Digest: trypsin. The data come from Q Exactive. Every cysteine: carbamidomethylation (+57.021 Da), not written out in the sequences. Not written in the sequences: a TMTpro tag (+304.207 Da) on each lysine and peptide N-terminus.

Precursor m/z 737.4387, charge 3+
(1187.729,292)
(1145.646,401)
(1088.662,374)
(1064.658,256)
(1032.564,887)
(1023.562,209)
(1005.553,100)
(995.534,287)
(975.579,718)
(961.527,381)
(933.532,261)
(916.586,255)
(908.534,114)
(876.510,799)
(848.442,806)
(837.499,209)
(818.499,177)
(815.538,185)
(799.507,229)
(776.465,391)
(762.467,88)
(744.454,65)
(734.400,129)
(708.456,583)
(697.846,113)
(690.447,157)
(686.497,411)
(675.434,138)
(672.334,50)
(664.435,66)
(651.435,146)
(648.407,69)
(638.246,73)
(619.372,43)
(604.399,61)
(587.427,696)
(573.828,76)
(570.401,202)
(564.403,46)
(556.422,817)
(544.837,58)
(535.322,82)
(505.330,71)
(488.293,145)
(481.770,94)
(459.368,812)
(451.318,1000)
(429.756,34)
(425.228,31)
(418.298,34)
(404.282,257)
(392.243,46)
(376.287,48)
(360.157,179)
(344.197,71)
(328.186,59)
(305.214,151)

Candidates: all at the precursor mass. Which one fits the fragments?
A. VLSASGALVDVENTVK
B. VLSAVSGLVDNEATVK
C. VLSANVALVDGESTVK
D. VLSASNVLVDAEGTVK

Answer D: VLSASNVLVDAEGTVK. Matched b and y ions stand at 6 for A, 5 for B, 5 for C and 14 for D.

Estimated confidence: 90%
What each peak is: 451.318 = y1 | 651.435 = y3 | 708.456 = y4 | 837.499 = y5 | 908.534 = y6 | 1023.562 = y7 | 404.282 = b1 | 604.399 = b3 | 675.434 = b4 | 762.467 = b5 | 876.510 = b6 | 975.579 = b7 | 1088.662 = b8 | 1187.729 = b9 | 690.447 = y4-H2O | 1005.553 = y7-H2O | 744.454 = b5-H2O | 376.287 = a1 | 328.186 = internal-LVD | 305.214 = cleaved tag